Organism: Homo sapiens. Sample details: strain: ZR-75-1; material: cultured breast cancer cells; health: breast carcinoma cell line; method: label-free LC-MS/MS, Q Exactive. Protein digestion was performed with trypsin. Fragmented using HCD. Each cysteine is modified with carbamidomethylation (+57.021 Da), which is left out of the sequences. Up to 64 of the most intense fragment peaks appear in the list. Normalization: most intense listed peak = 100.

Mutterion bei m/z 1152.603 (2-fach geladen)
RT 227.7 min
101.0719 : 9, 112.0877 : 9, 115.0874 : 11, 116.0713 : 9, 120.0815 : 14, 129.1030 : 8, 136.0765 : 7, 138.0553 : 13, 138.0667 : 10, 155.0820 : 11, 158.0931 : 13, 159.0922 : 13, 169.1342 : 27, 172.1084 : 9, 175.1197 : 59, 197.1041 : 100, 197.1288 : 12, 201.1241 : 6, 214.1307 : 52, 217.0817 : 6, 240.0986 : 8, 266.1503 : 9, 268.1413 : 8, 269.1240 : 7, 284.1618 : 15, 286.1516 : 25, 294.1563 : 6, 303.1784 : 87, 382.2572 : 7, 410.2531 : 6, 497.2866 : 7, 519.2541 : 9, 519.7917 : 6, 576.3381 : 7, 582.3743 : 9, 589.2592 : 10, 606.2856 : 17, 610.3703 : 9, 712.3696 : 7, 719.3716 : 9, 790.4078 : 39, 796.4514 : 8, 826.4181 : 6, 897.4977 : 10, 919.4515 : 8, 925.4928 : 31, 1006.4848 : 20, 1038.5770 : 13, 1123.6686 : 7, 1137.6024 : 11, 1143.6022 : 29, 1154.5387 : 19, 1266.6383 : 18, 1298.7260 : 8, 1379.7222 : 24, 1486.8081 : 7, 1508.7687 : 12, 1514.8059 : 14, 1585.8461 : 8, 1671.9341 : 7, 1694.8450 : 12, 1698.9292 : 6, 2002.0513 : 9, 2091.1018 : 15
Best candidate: GRPVSLWELLFSEAISSEQR
Confidence: almost certain
Modified residues: none
Elemental formula: C103H162N28O32
Calculated monoisotopic mass: 2303.1910 Da
Share of listed intensity explained: 84%
Organism: Homo sapiens
Observed mass: 2303.191 Da
Residues the ladder does not order: G1-R2, P3-V4, S17-E18
Fragment assignments: 101.0719 -> Q immonium, 112.0877 -> R-NH3 immonium, 120.0815 -> F immonium, 158.0931 -> y1-NH3, 159.0922 -> W immonium, 169.1342 -> internal PV-CO, 175.1197 -> y1, 197.1041 -> b2-NH3, 197.1288 -> internal PV, 201.1241 -> internal SL, 214.1307 -> b2, 217.0817 -> internal SE, 266.1503 -> internal PVS-H2O, 284.1618 -> internal PVS, 286.1516 -> y2-NH3, 294.1563 -> b3-NH3, 303.1784 -> y2, 382.2572 -> a4, 410.2531 -> b4, 497.2866 -> b5, 519.2541 -> y4, 576.3381 -> b10^2, 582.3743 -> a6, 589.2592 -> y5-NH3, 606.2856 -> y5, 610.3703 -> b6, 712.3696 -> internal PVSLWE, 719.3716 -> y6, 790.4078 -> y7, 796.4514 -> b7, 897.4977 -> a8, 919.4515 -> y8, 925.4928 -> b8, 1006.4848 -> y9, 1038.5770 -> b9, 1143.6022 -> parent-H2O^2, 1266.6383 -> y11, 1298.7260 -> b11, 1379.7222 -> y12, 1486.8081 -> a13, 1508.7687 -> y13, 1514.8059 -> b13, 1585.8461 -> b14, 1694.8450 -> y14, 1698.9292 -> b15, 2002.0513 -> b18, 2091.1018 -> y18